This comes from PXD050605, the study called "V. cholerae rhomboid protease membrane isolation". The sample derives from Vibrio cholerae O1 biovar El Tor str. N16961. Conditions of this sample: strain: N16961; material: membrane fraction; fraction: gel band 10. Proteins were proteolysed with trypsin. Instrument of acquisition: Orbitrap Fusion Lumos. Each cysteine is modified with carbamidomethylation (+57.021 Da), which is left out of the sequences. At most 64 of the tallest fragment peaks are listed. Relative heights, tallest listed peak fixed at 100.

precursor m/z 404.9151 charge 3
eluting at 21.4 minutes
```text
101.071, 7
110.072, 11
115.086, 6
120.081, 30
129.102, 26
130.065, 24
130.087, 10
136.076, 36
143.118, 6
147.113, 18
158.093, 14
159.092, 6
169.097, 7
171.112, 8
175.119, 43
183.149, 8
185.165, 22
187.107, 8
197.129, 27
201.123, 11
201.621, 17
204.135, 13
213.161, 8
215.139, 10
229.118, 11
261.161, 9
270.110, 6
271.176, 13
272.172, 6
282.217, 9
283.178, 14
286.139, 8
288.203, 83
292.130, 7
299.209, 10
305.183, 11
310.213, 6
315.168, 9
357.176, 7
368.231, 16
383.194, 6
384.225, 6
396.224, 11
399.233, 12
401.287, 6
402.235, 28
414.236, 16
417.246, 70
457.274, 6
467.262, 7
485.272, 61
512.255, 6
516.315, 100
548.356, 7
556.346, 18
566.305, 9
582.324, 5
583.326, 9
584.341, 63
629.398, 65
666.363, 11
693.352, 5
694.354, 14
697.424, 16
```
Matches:
1) KGIDAVLVEIR 99%
Mods: none; Formula: C54H97N15O16; Theoretical neutral mass: 1211.7238 Da; Bonds covered: 8 of 10; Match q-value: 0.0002; Source protein: Large ribosomal subunit protein bL28 (rpmB, Q9KVC8); Precursor neutral mass: 1211.723 Da
Assignments:
```text
101.071, 7 (?)
110.072, 11 (?)
115.086, 6 (?)
120.081, 30 (?)
129.102, 26 (?)
130.065, 24 (?)
130.087, 10 (?)
136.076, 36 (?)
143.118, 6 (internal GI-CO)
147.113, 18 (?)
158.093, 14 (y1-NH3)
159.092, 6 (?)
169.097, 7 (b2-NH3)
171.112, 8 (internal GI)
175.119, 43 (y1)
183.149, 8 (?)
185.165, 22 (internal VL-CO)
187.107, 8 (?)
197.129, 27 (?)
201.123, 11 (internal ID-CO)
201.621, 17 (?)
204.135, 13 (?)
213.161, 8 (internal VL)
215.139, 10 (?)
229.118, 11 (internal ID)
261.161, 9 (?)
270.110, 6 (?)
271.176, 13 (y2-NH3)
272.172, 6 (?)
282.217, 9 (?)
283.178, 14 (?)
286.139, 8 (internal GID)
288.203, 83 (y2)
292.130, 7 (?)
299.209, 10 (b3)
305.183, 11 (?)
310.213, 6 (?)
315.168, 9 (?)
357.176, 7 (internal GIDA)
368.231, 16 (?)
383.194, 6 (?)
384.225, 6 (?)
396.224, 11 (b4-H2O)
399.233, 12 (y3-H2O)
401.287, 6 (?)
402.235, 28 (?)
414.236, 16 (b4)
417.246, 70 (y3)
457.274, 6 (a5)
467.262, 7 (b5-H2O)
485.272, 61 (b5)
512.255, 6 (?)
516.315, 100 (y4)
548.356, 7 (?)
556.346, 18 (a6)
566.305, 9 (?)
582.324, 5 (?)
583.326, 9 (?)
584.341, 63 (b6)
629.398, 65 (y5)
666.363, 11 (?)
693.352, 5 (?)
694.354, 14 (?)
697.424, 16 (b7)
```